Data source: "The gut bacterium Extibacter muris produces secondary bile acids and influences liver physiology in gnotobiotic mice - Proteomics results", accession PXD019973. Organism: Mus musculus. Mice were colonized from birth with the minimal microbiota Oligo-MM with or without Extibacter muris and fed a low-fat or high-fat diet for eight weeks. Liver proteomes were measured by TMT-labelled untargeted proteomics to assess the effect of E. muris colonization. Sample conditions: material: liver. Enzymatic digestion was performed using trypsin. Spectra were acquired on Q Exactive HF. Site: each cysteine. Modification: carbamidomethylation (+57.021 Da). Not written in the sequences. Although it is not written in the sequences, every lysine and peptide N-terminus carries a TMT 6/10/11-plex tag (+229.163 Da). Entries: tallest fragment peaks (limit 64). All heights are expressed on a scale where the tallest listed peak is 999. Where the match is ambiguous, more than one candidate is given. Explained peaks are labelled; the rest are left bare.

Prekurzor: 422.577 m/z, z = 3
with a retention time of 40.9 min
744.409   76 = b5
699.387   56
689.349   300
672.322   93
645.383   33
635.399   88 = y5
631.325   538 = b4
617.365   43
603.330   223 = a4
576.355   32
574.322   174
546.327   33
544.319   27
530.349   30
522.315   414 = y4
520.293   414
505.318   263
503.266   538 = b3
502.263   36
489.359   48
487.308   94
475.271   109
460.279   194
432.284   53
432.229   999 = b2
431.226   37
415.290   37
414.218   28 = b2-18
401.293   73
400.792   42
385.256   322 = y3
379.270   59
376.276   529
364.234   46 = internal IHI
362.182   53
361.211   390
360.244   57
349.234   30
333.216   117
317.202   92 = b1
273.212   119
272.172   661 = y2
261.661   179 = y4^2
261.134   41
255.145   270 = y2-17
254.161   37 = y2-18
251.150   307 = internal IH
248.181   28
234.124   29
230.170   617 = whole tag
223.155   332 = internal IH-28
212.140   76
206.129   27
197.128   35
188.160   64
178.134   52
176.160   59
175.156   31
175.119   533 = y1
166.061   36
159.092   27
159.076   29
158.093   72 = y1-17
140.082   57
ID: SDAQIHIPR (very high)
Matched intensity: 60%; Bonds covered: 8 of 8; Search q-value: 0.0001; Protein: Alpha-1-antitrypsin 1-4 (Serpina1d, Q00897); Position in protein: 300-308; Precursor neutral mass: 1264.709 Da; Residues the ladder does not order: none